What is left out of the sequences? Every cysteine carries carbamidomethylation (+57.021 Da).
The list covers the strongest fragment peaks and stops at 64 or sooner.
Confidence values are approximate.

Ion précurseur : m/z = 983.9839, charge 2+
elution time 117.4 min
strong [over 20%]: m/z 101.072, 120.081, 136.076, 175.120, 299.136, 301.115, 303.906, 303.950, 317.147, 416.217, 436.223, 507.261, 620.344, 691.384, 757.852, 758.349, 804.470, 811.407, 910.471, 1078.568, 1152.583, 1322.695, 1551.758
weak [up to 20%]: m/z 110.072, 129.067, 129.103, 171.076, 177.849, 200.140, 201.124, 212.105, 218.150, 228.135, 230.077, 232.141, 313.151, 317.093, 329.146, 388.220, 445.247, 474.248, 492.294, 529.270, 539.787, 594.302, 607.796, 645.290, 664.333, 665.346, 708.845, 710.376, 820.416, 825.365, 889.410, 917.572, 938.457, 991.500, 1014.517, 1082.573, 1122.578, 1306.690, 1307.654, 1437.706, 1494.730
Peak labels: imm Q 101.072; imm F 120.081; b2-H2O 171.076; y1 175.120; int QV-CO 200.140; int QV 228.135; int GGD 230.077; y2 232.141; b3-H2O 299.136; b3 317.147; int VGGD 329.146; a4 388.220; b4 416.217; y4 492.294; y10++ 539.787; b7 645.290; y6 664.333; y7 811.407; b9 889.410; y8 910.471; y10 1078.568; y12 1322.695; y13 1437.706; y14 1494.730; y15 1551.758
Best match: STQVGGDPFPAVFGDFLGR
Match confidence: almost certain
Alternatives: none
Elemental formula: C90H131N23O27; Calculated mass: 1965.9585 Da; Mass error: -2.7 ppm; Matched intensity: 49%; Bond coverage: 12 of 18; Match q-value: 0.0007; From protein: Filamin-C (Flnc, Q8VHX6); Protein positions: 2211-2229; Organism: Mus musculus; Measured neutral mass: 1965.953 Da; Termini: one end was not made by the enzyme; Order not shown by the fragments: S1-Q3, P8-F9, P10-A11, G14-D15, F16-L17

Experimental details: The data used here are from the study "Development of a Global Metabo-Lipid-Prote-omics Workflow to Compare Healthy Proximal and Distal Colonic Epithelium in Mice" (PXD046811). Taxonomy: Mus musculus. Conditions of this sample: genotype: wild type; health: healthy. Digestion was done with trypsin. These are HCD spectra acquired on Q Exactive HF-X.